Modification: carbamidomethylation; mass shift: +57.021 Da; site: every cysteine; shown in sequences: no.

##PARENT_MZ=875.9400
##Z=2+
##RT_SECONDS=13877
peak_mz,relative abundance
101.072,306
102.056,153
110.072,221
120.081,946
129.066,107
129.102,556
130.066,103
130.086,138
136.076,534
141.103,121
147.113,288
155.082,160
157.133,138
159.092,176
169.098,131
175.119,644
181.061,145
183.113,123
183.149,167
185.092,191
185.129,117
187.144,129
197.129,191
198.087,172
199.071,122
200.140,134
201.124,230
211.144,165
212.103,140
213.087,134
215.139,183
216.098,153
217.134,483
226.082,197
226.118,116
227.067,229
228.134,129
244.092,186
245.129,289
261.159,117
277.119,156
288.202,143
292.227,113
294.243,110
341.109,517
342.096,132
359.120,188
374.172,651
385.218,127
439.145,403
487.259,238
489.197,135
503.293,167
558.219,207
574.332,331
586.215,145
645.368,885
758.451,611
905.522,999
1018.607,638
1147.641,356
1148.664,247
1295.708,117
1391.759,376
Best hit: QDDPFELFIAATNIR selected as M+1
Posterior probability: 0.90
Monoisotopic mass: 1748.8733 Da
Matched intensity: 68%
Species: Homo sapiens
Measured neutral mass: 1749.865 Da (M+1 peak)
Order not shown by the fragments: Q1-D2, P4-F5, T12-N13
Labelled peaks:
101.072	a1
102.056	E immonium
120.081	F immonium
157.133	IA-CO internal
175.119	y1
185.092	DP-CO internal
185.129	IA internal
200.140	NI-CO internal
213.087	DP internal
216.098	a2
217.134	PF-CO internal
226.082	b2-H2O
227.067	b2-NH3
228.134	NI internal
244.092	b2
245.129	PF internal
261.159	LF internal
277.119	FE internal
288.202	y2
341.109	b3-H2O
342.096	b3-NH3
359.120	b3
374.172	PFE internal
385.218	y3-NH3
439.145	b4-NH3
489.197	DPFE internal
503.293	y4
574.332	y5
586.215	b5-NH3
645.368	y6
758.451	y7
905.522	y8
1018.607	y9
1147.641	y10
1391.759	y12

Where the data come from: Biological source: Homo sapiens. Sample details: material: peripheral blood mononuclear cells; treatment: inflammatory stimulation plus dexamethasone; extract: nuclear proteins; method: Q Exactive LC-MS/MS. Proteins were proteolysed with trypsin. Note that fragmentation was by HCD.